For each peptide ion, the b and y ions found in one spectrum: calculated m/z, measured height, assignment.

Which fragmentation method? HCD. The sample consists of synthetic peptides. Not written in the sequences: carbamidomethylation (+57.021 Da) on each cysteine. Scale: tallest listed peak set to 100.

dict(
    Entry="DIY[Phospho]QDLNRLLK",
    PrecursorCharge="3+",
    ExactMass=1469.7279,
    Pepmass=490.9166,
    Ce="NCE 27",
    ions=[(147.113, 6, "y1"), (229.118, 7, "b2"), (260.197, 2, "y2"), (322.216, 2, "y5++"), (378.758, 6, "y6++"), (436.272, 7, "y7++"), (472.148, 2, "b3"), (500.301, 13, "y8++"), (549.734, 4, "b8++"), (621.816, 100, "y9++"), (643.425, 2, "y5"), (678.358, 2, "y10++"), (715.233, 1, "b5"), (756.509, 3, "y6"), (871.536, 4, "y7")]
)

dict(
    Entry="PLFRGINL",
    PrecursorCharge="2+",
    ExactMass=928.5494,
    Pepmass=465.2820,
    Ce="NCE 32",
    ions=[(132.102, 19, "y1"), (211.144, 16, "b2"), (246.145, 4, "y2"), (342.713, 8, "b6++"), (399.735, 6, "b7++"), (514.314, 4, "b4"), (571.335, 7, "b5"), (572.352, 6, "y5"), (684.419, 17, "b6"), (719.420, 100, "y6"), (798.462, 26, "b7"), (832.504, 80, "y7")]
)

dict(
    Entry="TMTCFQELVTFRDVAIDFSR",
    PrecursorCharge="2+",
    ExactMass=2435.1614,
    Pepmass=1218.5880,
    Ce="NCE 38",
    ions=[(175.119, 34, "y1"), (233.095, 15, "b2"), (262.151, 4, "y2"), (334.143, 9, "b3"), (409.219, 100, "y3"), (494.174, 4, "b4"), (524.246, 11, "y4"), (708.367, 4, "y6"), (769.920, 16, "y13++"), (807.436, 34, "y7"), (834.441, 4, "y14++"), (922.463, 11, "y8")]
)

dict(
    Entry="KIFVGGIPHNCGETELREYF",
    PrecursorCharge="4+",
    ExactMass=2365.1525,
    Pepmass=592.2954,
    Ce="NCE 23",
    ions=[(166.086, 51, "y1"), (242.186, 4, "b2"), (329.150, 5, "y2"), (358.229, 2, "b7++"), (364.192, 4, "y5++"), (479.237, 11, "y7++"), (488.323, 2, "b4"), (504.254, 4, "b14+++"), (532.306, 2, "b10++"), (602.366, 17, "b6"), (612.321, 5, "b11++"), (614.293, 15, "y4"), (636.996, 6, "b17+++"), (640.832, 14, "b12++"), (680.011, 41, "b18+++"), (705.353, 47, "b13++"), (715.450, 7, "b7"), (727.377, 32, "y5"), (734.365, 100, "b19+++"), (755.877, 16, "b14++"), (820.398, 11, "b15++"), (826.362, 6, "y13++"), (856.420, 12, "y6"), (957.468, 11, "y7")]
)

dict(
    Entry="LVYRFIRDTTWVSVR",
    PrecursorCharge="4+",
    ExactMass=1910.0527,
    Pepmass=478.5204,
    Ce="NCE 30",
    ions=[(175.119, 16, "y1"), (181.113, 3, "y3++"), (213.160, 7, "b2"), (230.648, 4, "y4++"), (274.187, 7, "y2"), (323.687, 2, "y5++"), (361.219, 100, "y3"), (460.288, 39, "y4"), (482.248, 1, "y8++"), (484.598, 2, "b11+++"), (532.306, 5, "b8++"), (566.974, 62, "y13+++"), (582.830, 6, "b9++"), (599.997, 44, "y14+++"), (633.354, 44, "b10++"), (646.367, 5, "y5"), (690.375, 4, "y11++"), (726.393, 43, "b11++"), (775.928, 2, "b12++")]
)

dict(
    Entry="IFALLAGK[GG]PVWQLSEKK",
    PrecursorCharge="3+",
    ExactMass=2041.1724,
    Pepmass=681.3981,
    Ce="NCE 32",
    ions=[(147.113, 15, "y1"), (261.160, 48, "b2"), (275.208, 6, "y2"), (332.197, 47, "b3"), (445.281, 13, "b4"), (491.282, 10, "y4"), (557.816, 9, "y9++"), (604.366, 11, "y5"), (678.885, 9, "y10++"), (707.396, 18, "y11++"), (732.425, 11, "y6"), (742.915, 35, "y12++"), (799.457, 33, "y13++"), (855.999, 14, "y14++"), (891.517, 44, "y15++"), (918.504, 15, "y7"), (965.051, 7, "y16++"), (1114.625, 100, "y9"), (1413.785, 8, "y11"), (1484.822, 8, "y12")]
)

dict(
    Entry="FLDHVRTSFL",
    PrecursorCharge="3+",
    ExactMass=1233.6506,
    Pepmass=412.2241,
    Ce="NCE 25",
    ions=[(132.102, 81, "y1"), (257.126, 2, "b4++"), (261.160, 7, "b2"), (279.170, 5, "y2"), (376.187, 3, "b3"), (384.711, 4, "b6++"), (430.243, 12, "y7++"), (435.235, 7, "b7++"), (478.751, 100, "b8++"), (487.756, 21, "y8++"), (513.246, 3, "b4"), (544.298, 40, "y9++"), (552.285, 61, "b9++"), (623.351, 4, "y5"), (722.420, 5, "y6"), (956.495, 10, "b8")]
)

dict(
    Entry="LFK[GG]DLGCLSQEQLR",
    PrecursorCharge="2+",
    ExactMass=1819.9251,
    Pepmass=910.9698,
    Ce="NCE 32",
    ions=[(175.119, 11, "y1"), (261.160, 4, "b2"), (288.203, 6, "y2"), (416.262, 11, "y3"), (503.298, 30, "b3"), (545.304, 10, "y4"), (618.325, 9, "b4"), (673.363, 13, "y5"), (731.409, 5, "b5"), (760.395, 39, "y6"), (780.894, 14, "y12++"), (854.428, 9, "y13++"), (873.479, 24, "y7"), (948.461, 3, "b7"), (1033.510, 30, "y8"), (1061.545, 2, "b8"), (1090.531, 100, "y9"), (1203.615, 51, "y10"), (1318.642, 73, "y11"), (1560.780, 10, "y12")]
)